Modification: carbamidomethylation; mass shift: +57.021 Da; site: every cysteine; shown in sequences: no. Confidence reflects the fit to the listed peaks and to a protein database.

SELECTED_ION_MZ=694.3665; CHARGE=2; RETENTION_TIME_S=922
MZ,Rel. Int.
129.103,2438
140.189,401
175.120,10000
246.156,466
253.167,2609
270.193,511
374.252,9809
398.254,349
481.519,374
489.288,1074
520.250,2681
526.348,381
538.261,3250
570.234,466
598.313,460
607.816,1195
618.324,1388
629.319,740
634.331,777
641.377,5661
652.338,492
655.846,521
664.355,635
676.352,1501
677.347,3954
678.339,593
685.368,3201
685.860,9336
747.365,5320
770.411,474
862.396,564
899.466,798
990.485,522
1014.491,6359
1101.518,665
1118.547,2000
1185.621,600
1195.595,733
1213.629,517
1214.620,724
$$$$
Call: IRQKDEEDKAR (probable, 90%)
Mods: none; Formula: C56H98N20O21; Explained intensity: 74%; Bond coverage: 9 of 10; Neutral mass: 1386.718 Da; Order taken from the database: I1-R2
Fragment matches: 175.120 is y1, 374.252 is y3, 685.860 is prec-NH3²⁺, 1014.491 is b8, 641.377 is b5, 747.365 is y6, 685.368 is prec-H2O²⁺, 253.167 is b2-NH3, 1118.547 is y9, 618.324 is y5, 899.466 is b7, 629.319 is y10-NH3²⁺, 1101.518 is y9-NH3, 1185.621 is a10, 862.396 is y7, 990.485 is y8, 1213.629 is b10, 270.193 is b2, 770.411 is b6, 246.156 is y2, 598.313 is b10-H2O²⁺, 526.348 is b4, 398.254 is b3

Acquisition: Sample: Homo sapiens. Conditions of this sample: material: cell line; strain: IOSE397. Proteins were cut into peptides with trypsin. Fragmentation was done with HCD.